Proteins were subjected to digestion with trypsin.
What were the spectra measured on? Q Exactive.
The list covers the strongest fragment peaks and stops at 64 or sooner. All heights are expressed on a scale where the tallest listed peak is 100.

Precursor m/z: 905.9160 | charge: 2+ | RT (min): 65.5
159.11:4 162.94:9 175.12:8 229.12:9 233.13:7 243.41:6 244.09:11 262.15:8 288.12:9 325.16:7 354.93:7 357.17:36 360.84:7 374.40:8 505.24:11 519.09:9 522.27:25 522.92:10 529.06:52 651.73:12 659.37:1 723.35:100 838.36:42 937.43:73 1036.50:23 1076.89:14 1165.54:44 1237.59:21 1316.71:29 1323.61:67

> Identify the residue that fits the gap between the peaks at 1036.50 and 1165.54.
Delta = 129.04; match: glutamate (E) (residue mass 129.04).

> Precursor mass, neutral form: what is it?
First m/z − 1.00728, then × 2: 1809.817 Da.

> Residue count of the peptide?
The peptide has 16 residues.

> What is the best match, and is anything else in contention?
IDQMSAEVVDSNPYSR
Match confidence: 0.99

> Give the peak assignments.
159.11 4 ?
162.94 9 ?
175.12 8 y1
229.12 9 b2
233.13 7 ?
243.41 6 ?
244.09 11 DQ internal
262.15 8 y2
288.12 9 SAE internal
325.16 7 ?
354.93 7 ?
357.17 36 b3
360.84 7 ?
374.40 8 ?
505.24 11 y4-NH3
519.09 9 ?
522.27 25 y4
522.92 10 ?
529.06 52 ?
651.73 12 ?
659.37 1 ?
723.35 100 y6
838.36 42 y7
937.43 73 y8
1036.50 23 y9
1076.89 14 ?
1165.54 44 y10
1237.59 21 ?
1316.71 29 ?
1323.61 67 y12

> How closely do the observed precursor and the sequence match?
Theoretical m/z = 905.9174, thus error = -1.6 ppm.